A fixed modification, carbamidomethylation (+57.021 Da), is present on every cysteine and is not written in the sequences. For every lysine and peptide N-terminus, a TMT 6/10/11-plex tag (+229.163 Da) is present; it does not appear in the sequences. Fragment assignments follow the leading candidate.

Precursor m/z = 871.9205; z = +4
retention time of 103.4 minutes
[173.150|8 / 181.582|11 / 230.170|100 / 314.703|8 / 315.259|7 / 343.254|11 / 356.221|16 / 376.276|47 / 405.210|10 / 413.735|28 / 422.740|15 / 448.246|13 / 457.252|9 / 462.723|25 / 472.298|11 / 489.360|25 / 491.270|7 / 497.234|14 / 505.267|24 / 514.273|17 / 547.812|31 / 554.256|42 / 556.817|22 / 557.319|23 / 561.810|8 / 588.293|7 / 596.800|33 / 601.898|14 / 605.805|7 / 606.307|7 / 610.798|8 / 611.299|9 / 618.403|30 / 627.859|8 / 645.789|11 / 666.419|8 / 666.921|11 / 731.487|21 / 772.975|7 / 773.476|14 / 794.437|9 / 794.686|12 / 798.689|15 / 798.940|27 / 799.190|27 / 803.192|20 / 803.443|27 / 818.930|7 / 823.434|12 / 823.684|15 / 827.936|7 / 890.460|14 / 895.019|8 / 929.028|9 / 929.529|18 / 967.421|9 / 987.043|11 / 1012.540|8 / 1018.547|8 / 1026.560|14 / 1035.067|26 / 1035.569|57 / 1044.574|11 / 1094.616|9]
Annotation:
m/z 230.170: cleaved tag
m/z 314.703: b3²⁺
m/z 315.259: a1
m/z 343.254: b1
m/z 356.221: b4-H3PO4²⁺
m/z 376.276: y1
m/z 405.210: b4²⁺
m/z 413.735: b5-H3PO4²⁺
m/z 462.723: b5²⁺
m/z 472.298: b2
m/z 489.360: y2
m/z 497.234: b6-H3PO4²⁺
m/z 554.256: b7-H3PO4²⁺
m/z 601.898: y6²⁺
m/z 610.798: b8-H3PO4²⁺
m/z 611.299: b8-H3PO4²⁺ 13C
m/z 618.403: y3
m/z 666.419: y7²⁺
m/z 666.921: y7²⁺ 13C
m/z 731.487: y4
m/z 772.975: y9²⁺
m/z 929.028: y12-H3PO4²⁺
m/z 929.529: y12-H3PO4²⁺ 13C
m/z 1035.067: y14-H3PO4²⁺
m/z 1035.569: y14-H3PO4²⁺ 13C
Call: IERT(+79.97)DS(+79.97)NIPDS(+79.97)NENVENKIEIK (confidence 0.99)
Modified residues: phosphorylation on T4, phosphorylation on S6 and phosphorylation on S11 | Error: -0.5 ppm | Intensity explained: 51% | Cleavages seen: 12 of 21 | Measured neutral mass: 3483.653 Da | Order not shown by the fragments: S6-E13, N14-V15, N17-K18

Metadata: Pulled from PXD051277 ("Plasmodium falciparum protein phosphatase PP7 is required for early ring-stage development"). The sample was obtained from Plasmodium falciparum 3D7. Sample details: strain: 3D7 DiCre PP7-HA:loxP; material: schizonts (saponin-lysed parasite pellet); medium: RPMI 1640 with Albumax II in human erythrocytes; extract: SMOAC phosphopeptide enrichment, basic reversed-phase fractionation; tmt channels: vehicle (DMSO) vs rapamycin-induced PP7 disruption, 5 each; fraction: fraction 4. The enzyme used for digestion was trypsin. Acquisition: HCD on Orbitrap Eclipse.